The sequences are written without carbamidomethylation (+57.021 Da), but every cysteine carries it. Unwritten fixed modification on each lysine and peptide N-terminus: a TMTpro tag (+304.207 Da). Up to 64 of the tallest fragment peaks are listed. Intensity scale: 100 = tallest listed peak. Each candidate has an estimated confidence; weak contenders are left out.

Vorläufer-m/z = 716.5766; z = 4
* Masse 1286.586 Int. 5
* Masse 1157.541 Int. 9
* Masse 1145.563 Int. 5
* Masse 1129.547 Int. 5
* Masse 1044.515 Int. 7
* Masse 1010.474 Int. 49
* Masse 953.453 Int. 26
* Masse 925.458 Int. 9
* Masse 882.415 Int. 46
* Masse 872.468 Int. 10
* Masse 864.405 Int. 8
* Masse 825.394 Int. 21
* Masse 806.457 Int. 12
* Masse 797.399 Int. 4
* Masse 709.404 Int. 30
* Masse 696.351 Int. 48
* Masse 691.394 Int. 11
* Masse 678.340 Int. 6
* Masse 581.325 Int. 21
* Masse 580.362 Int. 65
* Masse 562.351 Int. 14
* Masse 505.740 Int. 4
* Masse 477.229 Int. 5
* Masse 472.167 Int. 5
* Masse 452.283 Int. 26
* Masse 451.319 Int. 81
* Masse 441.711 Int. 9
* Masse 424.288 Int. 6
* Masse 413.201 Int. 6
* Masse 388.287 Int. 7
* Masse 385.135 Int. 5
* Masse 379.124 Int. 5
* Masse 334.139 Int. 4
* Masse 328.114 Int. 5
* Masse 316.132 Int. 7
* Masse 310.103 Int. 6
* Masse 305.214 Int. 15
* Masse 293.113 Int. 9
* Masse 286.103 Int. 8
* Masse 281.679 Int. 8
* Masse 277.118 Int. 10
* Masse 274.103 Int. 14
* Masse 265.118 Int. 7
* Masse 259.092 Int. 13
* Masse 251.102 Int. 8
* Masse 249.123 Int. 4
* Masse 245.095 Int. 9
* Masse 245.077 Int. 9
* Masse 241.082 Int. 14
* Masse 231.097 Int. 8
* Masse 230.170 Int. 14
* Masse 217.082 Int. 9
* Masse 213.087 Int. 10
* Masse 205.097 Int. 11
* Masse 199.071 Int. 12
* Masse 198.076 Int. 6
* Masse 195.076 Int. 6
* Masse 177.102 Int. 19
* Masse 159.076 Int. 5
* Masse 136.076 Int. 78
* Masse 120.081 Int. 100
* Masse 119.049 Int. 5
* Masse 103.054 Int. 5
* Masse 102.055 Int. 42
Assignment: FEDEGAGFEESSETGDYEEK
Probability: 0.99
PTMs: only the fixed ones; Calculated mass: 2862.2853 Da; Precursor mass error: -2.8 ppm; Matched intensity: 87%; Backbone bonds with an ion: 15 of 19; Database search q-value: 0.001; Source protein: Microtubule-associated protein 1B (MAP1B, P46821); Location: 926-945; Protein's organism: Homo sapiens; Neutral mass: 2862.277 Da; Order taken from the database: E10-E13, G15-D16
Fragment assignments: 120.081 immonium F, 451.319 y1+, 136.076 immonium Y, 580.362 y2+, 1010.474 b7+, 696.351 b3+, 882.415 b5+, 102.055 immonium E, 709.404 y3+, 452.283 b1+, 953.453 b6+, 825.394 b4+, 581.325 b2+, 177.102 int(GF-CO), 305.214 tag ion, 274.103 int(TGD), 562.351 y2-H2O+, 241.082 int(EE-H2O), 259.092 int(EE), 199.071 int(ES-H2O), 205.097 int(GF), 691.394 y3-H2O+, 277.118 int(FE), 213.087 int(ET-H2O), 872.468 y4+, 217.082 int(ES), 293.113 int(YE), 925.458 a6+, 245.077 int(ED), 1157.541 b8+, 864.405 b5-H2O+, 281.679 y2-H2O++, 231.097 int(ET), 1044.515 y6+, 265.118 int(YE-CO), 424.288 a1+, 678.340 b3-H2O+, 159.076 int(TG), 1286.586 b9+, 1129.547 a8+, 1145.563 y7+, 334.139 int(GFE), 797.399 a4+, 249.123 int(FE-CO)

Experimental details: Organism of origin: Homo sapiens. The sample: strain: PC3; fraction: 17. The protein sample was treated with trypsin for digestion. The instrument was Q Exactive, and the fragmentation method was HCD.